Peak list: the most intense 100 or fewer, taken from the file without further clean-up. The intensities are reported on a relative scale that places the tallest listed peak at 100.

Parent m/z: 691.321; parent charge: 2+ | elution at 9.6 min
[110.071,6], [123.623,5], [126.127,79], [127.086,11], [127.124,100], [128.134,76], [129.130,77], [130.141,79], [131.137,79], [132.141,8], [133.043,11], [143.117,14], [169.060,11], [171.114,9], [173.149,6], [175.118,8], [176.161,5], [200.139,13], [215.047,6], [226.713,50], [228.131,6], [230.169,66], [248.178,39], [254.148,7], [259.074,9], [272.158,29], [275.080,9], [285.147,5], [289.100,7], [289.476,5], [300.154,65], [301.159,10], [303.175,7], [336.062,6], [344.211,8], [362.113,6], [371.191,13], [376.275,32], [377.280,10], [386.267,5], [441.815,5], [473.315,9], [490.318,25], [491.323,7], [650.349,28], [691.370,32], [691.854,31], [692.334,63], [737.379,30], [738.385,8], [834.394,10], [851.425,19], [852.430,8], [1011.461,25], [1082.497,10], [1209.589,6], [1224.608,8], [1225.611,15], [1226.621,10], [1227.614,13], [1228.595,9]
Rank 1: (ac)-SGLAC(cam)NSC(cam)NK(tmt) (99%)
Modified residues: acetylation on the N-terminus, carbamidomethylation on C5, carbamidomethylation on C8 and a TMT 6/10/11-plex tag on K10; Theoretical neutral mass: 1380.6329 Da; Share of listed intensity explained: 70%; Backbone bonds with an ion: 7 of 9; Stretches of unproven order: S1-L3
Peak assignments: 126.127: tag reporter | 127.124: tag reporter | 128.134: tag reporter | 129.130: tag reporter | 130.141: tag reporter | 131.137: tag reporter | 132.141: tag reporter 13C | 133.043: Imm-C(cam) | 143.117: internal GL-CO | 169.060: b2-H2O | 171.114: internal GL | 230.169: tag ion | 272.158: a3 | 275.080: internal C(cam)N | 300.154: b3 | 301.159: b3 13C | 362.113: internal C(cam)NS | 371.191: b4 | 376.275: y1 | 377.280: y1 13C | 490.318: y2 | 491.323: y2 13C | 650.349: y3 | 737.379: y4 | 738.385: y4 13C | 834.394: y5-NH3 | 851.425: y5 | 852.430: y5 13C | 1011.461: y6 | 1082.497: y7

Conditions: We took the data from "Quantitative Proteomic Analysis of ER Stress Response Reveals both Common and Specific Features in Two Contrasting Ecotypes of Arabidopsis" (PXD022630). Sampled organism(s): Arabidopsis thaliana. Sample conditions: material: whole seedlings. Digestion was done with trypsin. Mass spectrometer Q Exactive, fragmentation HCD.